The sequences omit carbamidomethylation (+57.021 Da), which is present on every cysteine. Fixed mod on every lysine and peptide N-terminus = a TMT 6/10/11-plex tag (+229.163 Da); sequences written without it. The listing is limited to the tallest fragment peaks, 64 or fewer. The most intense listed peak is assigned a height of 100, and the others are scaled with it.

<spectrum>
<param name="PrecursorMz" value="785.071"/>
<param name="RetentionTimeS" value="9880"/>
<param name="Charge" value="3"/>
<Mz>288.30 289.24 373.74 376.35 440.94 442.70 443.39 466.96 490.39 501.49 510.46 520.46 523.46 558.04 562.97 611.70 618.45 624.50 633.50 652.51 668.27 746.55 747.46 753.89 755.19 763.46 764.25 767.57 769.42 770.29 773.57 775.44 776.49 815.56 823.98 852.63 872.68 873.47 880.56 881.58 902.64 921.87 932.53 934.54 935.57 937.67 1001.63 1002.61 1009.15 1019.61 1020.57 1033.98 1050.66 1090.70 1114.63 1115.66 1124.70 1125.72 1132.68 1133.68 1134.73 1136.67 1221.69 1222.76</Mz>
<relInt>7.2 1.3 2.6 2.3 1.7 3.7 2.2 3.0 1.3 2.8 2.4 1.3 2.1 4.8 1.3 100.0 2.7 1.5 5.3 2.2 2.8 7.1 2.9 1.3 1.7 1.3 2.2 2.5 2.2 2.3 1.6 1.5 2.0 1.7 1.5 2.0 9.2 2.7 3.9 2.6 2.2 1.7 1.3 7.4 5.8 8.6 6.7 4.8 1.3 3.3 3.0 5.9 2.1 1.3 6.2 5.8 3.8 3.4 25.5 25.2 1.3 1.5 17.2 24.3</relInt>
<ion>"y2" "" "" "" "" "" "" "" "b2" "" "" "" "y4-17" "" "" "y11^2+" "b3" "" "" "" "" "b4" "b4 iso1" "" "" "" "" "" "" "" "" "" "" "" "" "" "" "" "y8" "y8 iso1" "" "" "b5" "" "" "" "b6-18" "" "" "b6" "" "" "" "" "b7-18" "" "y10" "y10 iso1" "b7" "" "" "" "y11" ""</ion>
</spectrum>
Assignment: EMQQWSIPPFPVSGHDIR (prob. 99%)
Modifications: only the fixed ones | Bond coverage: 9 of 17 | Protein match: CCA tRNA nucleotidyltransferase 1, mitochondrial (TRNT1, Q96Q11) | Location: 377-394 | Observed mass: 2352.191 Da

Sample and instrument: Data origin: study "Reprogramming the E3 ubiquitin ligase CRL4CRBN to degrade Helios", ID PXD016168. Derived from Homo sapiens. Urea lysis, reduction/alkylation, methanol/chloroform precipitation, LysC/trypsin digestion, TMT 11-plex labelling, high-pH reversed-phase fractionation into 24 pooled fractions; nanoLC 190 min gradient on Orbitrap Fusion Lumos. Experimental condition: run type: fraction series; strain: Jurkat; material: cells; health: T-cell acute lymphoblastic leukemia cell line; time: 4 hours; tmt channels: vehicle (DMSO) x3, ALV1 1 µM, ALV2 1 µM; fraction: 21. Digestion enzyme: trypsin. Data were collected with CID fragmentation on Orbitrap Fusion Lumos. Fragment tolerance: 0.5 m/z.